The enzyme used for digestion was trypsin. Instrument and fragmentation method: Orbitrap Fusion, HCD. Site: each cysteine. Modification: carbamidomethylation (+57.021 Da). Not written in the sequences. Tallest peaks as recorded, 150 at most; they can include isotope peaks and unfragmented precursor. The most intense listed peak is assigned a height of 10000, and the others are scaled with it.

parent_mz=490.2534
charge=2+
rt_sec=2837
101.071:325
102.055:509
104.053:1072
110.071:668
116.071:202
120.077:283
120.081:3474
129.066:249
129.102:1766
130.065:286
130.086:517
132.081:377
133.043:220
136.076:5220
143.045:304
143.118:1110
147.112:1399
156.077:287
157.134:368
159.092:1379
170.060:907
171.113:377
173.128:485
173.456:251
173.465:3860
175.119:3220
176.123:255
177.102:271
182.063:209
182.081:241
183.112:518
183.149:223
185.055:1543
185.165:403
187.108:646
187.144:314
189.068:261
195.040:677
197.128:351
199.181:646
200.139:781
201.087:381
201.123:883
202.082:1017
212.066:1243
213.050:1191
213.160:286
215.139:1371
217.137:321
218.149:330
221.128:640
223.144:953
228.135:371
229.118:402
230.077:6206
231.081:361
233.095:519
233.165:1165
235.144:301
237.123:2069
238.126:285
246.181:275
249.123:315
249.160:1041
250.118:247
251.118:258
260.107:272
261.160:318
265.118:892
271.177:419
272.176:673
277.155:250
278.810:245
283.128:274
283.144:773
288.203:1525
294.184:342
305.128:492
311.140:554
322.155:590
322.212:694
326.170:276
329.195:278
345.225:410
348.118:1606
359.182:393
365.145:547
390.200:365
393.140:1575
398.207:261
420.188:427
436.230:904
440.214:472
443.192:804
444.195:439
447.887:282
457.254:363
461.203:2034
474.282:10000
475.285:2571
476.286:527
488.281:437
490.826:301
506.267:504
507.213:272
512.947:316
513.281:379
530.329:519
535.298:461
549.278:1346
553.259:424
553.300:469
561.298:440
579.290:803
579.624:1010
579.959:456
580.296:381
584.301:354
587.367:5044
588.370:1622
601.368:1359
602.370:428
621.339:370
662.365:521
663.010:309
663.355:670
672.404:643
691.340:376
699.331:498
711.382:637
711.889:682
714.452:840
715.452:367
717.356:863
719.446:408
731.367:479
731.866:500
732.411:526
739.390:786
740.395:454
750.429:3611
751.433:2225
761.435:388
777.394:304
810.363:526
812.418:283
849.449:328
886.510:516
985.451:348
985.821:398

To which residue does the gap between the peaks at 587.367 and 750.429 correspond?
The match is tyrosine (Y): gap 163.062, residue mass 163.063.

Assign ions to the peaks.
175.12 → y(1) +R
288.20 → y(2) +I
474.28 → y(3) +W
587.37 → y(4) +I
294.18 → y(4)^2
750.43 → y(5) +Y
230.08 → b(2) +DN
393.14 → b(3) +Y
271.18 → y(2)-NH3
457.25 → y(3)-NH3
212.07 → b(2)-H2O
213.05 → b(2)-NH3
202.08 → a(2)
365.15 → a(3)
136.08 → imm Y
159.09 → imm W
176.12 → y(1) M+1
231.08 → b(2) M+1
475.29 → y(3) M+1
476.29 → y(3) M+2
588.37 → y(4) M+1
751.43 → y(5) M+1

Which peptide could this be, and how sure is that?
DNYIWIR
Probability: 98%

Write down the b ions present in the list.
b2 and b3.

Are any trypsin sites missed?
The peptide contains none.

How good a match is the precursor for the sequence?
Error -0.1 ppm vs. calculated m/z 490.2534.